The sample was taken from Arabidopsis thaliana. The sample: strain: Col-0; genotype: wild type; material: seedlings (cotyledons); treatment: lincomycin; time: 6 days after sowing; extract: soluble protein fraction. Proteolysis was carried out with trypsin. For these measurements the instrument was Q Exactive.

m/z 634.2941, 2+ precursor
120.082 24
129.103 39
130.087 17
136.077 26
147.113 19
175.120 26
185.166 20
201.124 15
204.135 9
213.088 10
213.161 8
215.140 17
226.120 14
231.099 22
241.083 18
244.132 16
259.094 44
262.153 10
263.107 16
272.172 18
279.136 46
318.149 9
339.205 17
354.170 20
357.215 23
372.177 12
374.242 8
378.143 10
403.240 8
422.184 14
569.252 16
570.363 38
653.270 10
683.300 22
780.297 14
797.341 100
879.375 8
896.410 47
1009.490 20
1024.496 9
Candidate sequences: {"EELVNNFC(+57.02)SR": 0.99}
Modified residues: carbamidomethylation on C8
Chemical formula: C52H82N16O19S
Monoisotopic mass: 1266.5663 Da
Error: +5.8 ppm
Share of listed intensity explained: 51%
Cleavages seen: 8 of 9
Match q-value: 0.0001
Neutral mass: 1266.574 Da
Interpreted peaks: 797.341 -> y6 | 896.410 -> y7 | 259.094 -> b2 | 175.120 -> y1 | 120.082 -> imm(F) | 231.099 -> a2 | 683.300 -> y5 | 354.170 -> b3-H2O | 1009.490 -> y8 | 185.166 -> LV-CO internal | 241.083 -> b2-H2O | 569.252 -> y4 | 422.184 -> y3 | 372.177 -> b3 | 262.153 -> y2 | 213.161 -> LV internal | 879.375 -> y7-NH3